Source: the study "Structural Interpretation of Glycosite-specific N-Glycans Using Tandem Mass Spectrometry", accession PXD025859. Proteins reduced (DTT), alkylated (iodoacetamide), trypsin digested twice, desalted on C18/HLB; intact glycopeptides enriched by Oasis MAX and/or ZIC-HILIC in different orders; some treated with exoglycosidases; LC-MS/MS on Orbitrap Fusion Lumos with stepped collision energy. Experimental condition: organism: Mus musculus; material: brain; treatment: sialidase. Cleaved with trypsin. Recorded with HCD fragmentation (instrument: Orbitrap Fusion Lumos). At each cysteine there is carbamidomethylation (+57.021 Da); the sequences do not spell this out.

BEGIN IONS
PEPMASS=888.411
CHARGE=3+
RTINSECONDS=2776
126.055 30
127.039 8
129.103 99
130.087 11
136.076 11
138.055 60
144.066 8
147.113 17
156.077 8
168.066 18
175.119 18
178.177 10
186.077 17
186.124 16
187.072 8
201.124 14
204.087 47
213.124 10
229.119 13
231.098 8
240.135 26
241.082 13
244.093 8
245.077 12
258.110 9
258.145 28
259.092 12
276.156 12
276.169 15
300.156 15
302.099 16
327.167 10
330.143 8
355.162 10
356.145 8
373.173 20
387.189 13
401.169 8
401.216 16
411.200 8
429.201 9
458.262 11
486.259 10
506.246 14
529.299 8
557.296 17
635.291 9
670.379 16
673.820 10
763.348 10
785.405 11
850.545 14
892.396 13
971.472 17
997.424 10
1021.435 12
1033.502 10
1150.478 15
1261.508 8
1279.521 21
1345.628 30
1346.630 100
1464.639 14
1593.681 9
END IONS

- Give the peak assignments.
  y(1) +K 147.113
y(2) +E 276.156
y(4) +TQ[+0.9840] 506.246
y(5) +E 635.291
y(6) +Q 763.348
y(7) +E 892.396
y(8) +E 1021.435
y(9) +E 1150.478
y(10) +E 1279.521
y(12) +GK 1464.639
y(13) +E 1593.681
y(17) 2+ 997.424
b(2) +KE 258.145
b(3) +D 373.173
b(4) +I 486.259
b(5) +A 557.296
b(6) +I 670.379
b(7) +N[+0.9840] 785.405
b(9) +GE 971.472
y(1)-H2O 129.103
y(1)-NH3 130.087
y(3)-H2O 387.189
y(10)-H2O 1261.508
b(2)-H2O 240.135
b(3)-H2O 355.162
b(3)-NH3 356.145
a(4) 458.262
a(5) 529.299
DIA internal 300.156
N[+0.9840]GE internal 302.099
N[+0.9840]GEV internal 401.169
EDIA internal 429.201

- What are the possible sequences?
  KEDIAIN[+0.9840]GEVEGKEEEEQETQ[+0.9840]EK, probability 0.99

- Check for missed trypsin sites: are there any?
  Yes, 2: after K1 and K13.

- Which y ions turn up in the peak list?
  y1, y2, y4, y5, y6, y7, y8, y9, y10, y12, y13 and y17.

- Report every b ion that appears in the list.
  b2, b3, b4, b5, b6, b7 and b9.

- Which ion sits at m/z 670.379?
  What appears at m/z 670.379 is b(6), namely the first 6 residues (KEDIAI), charge 1+.